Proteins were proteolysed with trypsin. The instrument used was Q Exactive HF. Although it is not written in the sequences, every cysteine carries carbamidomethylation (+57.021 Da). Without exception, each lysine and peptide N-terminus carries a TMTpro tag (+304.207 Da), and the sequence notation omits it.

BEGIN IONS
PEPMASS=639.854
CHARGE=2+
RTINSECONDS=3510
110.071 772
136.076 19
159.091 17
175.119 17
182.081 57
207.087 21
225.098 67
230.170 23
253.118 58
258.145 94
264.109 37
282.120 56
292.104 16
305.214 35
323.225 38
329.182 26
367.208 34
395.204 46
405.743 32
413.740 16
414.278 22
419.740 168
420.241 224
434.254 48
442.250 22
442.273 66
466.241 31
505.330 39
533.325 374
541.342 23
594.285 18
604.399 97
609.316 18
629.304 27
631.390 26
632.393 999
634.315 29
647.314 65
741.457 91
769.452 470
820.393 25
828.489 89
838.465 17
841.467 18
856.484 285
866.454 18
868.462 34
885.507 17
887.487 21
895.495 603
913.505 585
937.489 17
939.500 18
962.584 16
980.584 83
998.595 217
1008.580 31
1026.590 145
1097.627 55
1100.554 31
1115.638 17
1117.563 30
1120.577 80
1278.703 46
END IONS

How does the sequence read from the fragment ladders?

The neutral mass calculated from the precursor m/z 639.854 and charge 2+ is 1277.693 Da.

The y ladder begins at 19.018 (water plus a proton) and is read from the C-terminus:
y1 182.081: +163.063 = Y
y2 253.118: +71.037 = A
y(n) 647.314: +394.196 = an unread stretch
From the final y ion to the whole peptide (MH+): 631.39 = an unread stretch

b ions, from the N-terminus, starting at a proton (1.007):
b1 420.241: +419.234 = D with the terminal +304.21
b2 533.325: +113.084 = L/I
b3 632.393: +99.068 = V
b4 769.452: +137.059 = H
b5 856.484: +87.032 = S
b6 913.505: +57.021 = G
b7 1026.590: +113.085 = L/I
b8 1097.627: +71.037 = A
Gap from the last b ion to MH+ - H2O: 163.06 = Y

Result: DIVHSGLAY, 1277.694 Da (calculated). Telling L from I takes more than these masses.

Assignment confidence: high
Ions assigned: [(110.071, "immonium H"), (136.076, "immonium Y"), (182.081, "y1"), (207.087, "internal-HS-H2O"), (225.098, "internal-HS"), (253.118, "y2"), (258.145, "internal-SGL"), (264.109, "internal-HSG-H2O"), (282.120, "internal-HSG"), (305.214, "tag ion"), (329.182, "internal-SGLA"), (395.204, "internal-HSGL"), (419.740, "b5-H2O^2"), (420.241, "b1"), (505.330, "a2"), (533.325, "b2"), (604.399, "a3"), (629.304, "y6-H2O"), (632.393, "b3"), (647.314, "y6"), (741.457, "a4"), (769.452, "b4"), (828.489, "a5"), (856.484, "b5"), (885.507, "a6"), (895.495, "b6-H2O"), (913.505, "b6"), (998.595, "a7"), (1008.580, "b7-H2O"), (1026.590, "b7"), (1097.627, "b8"), (1278.703, "prec")]